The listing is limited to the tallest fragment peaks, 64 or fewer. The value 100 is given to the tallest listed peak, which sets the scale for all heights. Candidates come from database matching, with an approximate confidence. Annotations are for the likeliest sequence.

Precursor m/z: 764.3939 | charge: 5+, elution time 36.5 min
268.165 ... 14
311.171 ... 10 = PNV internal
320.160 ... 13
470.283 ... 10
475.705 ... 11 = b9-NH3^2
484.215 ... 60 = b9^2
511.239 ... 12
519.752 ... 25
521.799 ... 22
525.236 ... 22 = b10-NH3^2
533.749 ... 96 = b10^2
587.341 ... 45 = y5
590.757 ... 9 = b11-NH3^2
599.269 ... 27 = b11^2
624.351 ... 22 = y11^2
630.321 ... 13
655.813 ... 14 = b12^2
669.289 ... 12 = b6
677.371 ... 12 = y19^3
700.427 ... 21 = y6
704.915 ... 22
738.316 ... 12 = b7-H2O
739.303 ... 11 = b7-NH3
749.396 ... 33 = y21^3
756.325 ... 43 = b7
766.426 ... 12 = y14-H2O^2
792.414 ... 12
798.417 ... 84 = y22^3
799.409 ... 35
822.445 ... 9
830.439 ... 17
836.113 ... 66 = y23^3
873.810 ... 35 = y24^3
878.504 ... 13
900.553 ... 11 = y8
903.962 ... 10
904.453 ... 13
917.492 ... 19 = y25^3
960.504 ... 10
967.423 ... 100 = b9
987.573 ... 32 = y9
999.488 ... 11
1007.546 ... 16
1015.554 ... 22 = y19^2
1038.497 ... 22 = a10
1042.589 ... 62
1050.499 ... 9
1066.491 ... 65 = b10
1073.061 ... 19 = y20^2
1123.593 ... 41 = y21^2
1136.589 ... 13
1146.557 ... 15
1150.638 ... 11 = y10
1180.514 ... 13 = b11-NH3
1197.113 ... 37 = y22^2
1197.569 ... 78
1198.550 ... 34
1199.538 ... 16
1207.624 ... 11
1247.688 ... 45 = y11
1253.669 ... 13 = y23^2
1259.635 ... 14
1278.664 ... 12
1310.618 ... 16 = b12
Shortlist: {"NGDRPESPNVMIIFTDGGTHKSSKPYSTVLPTLEK with an M+2 precursor": "very likely, 90%"}
Mods: none
Formula: C167H267N45O55S
Theoretical neutral mass: 3814.9200 Da
Matched intensity: 68%
Order not fixed by the main ion series: N1-E6, P8-N9, G17-K24, T28-V29, P31-K35

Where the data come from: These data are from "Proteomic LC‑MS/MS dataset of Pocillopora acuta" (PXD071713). organism=Pocillopora acuta. Conditions of this sample: material: whole larvae (pool of 10); time: planula larva. Peptides were generated by digestion with trypsin. Fragment spectra were generated by HCD and measured on Q Exactive HF.